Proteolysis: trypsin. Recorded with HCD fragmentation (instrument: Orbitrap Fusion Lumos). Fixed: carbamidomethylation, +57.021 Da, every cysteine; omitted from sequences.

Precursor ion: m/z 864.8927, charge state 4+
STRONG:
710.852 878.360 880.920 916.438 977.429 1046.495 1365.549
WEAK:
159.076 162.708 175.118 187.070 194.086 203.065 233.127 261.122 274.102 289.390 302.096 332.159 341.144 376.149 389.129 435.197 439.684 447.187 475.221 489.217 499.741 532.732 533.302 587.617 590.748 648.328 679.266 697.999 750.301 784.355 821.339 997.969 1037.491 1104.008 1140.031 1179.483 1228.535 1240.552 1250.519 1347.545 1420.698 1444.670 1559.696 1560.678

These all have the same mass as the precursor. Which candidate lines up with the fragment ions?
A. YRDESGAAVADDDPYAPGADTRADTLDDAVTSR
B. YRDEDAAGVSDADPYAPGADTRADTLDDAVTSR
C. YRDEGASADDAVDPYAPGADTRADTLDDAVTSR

Which one? B, YRDEDAAGVSDADPYAPGADTRADTLDDAVTSR.

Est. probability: 0.98
Peak identities: y17^2 = 880.92, y20^2 = 1046.50, b8 = 878.36, y13^2 = 710.85, y18^2 = 916.44, b9 = 977.43, b13 = 1365.55, y20^3 = 698.00, b7 = 821.34, y5 = 533.30, y19^2 = 997.97, internal PY-CO = 233.13, y21^2 = 1104.01, y6 = 648.33, internal PY = 261.12, internal PYA = 332.16, internal SDAD = 389.13, b5 = 679.27, y17^3 = 587.62, internal SD = 203.07, b6 = 750.30, b9^2 = 489.22, b11 = 1179.48, b8^2 = 439.68, internal SDA = 274.10, b12 = 1250.52, internal PGAD = 341.14, internal DAD = 302.10, y20-H2O^2 = 1037.49, internal DPY = 376.15, y13 = 1420.70, b10^2 = 532.73, b13-H2O = 1347.55, internal ADPY = 447.19, internal DA = 187.07, y31-NH3^2 = 1560.68, b3 = 435.20, internal DA-CO = 159.08, y1 = 175.12